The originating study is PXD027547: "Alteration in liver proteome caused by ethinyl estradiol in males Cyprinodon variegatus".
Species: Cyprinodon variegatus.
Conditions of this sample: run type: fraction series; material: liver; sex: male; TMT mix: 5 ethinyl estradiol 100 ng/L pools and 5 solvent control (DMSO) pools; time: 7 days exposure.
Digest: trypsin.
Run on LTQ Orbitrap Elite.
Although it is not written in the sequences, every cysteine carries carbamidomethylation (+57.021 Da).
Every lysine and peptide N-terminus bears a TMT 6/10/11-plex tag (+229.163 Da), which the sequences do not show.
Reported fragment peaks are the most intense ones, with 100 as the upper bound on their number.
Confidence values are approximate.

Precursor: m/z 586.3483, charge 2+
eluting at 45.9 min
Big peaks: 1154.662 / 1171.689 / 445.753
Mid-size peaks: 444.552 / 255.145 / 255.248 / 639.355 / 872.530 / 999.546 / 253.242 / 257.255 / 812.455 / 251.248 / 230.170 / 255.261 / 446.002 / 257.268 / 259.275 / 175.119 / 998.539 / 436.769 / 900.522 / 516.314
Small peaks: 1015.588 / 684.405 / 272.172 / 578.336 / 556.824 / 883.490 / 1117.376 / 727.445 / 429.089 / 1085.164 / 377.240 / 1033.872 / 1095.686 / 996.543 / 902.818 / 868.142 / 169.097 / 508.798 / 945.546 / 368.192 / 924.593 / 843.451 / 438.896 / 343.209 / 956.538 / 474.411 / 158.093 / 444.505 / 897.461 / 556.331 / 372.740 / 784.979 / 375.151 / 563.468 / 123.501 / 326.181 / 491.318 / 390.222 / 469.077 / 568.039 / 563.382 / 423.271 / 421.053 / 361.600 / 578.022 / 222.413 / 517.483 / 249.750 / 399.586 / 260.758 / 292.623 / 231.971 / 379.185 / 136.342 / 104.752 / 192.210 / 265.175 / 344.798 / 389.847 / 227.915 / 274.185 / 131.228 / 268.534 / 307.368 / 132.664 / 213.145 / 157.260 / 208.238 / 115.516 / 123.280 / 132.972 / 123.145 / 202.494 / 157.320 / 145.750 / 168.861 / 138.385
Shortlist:
1. FRPAAGAPR (confidence 98%)
PTMs: only the fixed ones; Molecular formula: C50[13C]4H87N16[15N]O12; Calculated monoisotopic mass: 1170.6825 Da; Share of listed intensity explained: 30%; Residues whose order the peaks leave open: P3-G6
Labelled peaks: y1+ at 175.119, y2+ at 272.172, y3+ at 343.209, y7+ at 639.355, b1+ at 377.240, b7+ at 900.522, y1-NH3+ at 158.093, y2-NH3+ at 255.145, y3-NH3+ at 326.181, b2-NH3+ at 516.314, b4-NH3+ at 684.405, b6-NH3+ at 812.455, b7-NH3+ at 883.490, a7+ at 872.530, parent+ at 1171.689, cleaved tag at 230.170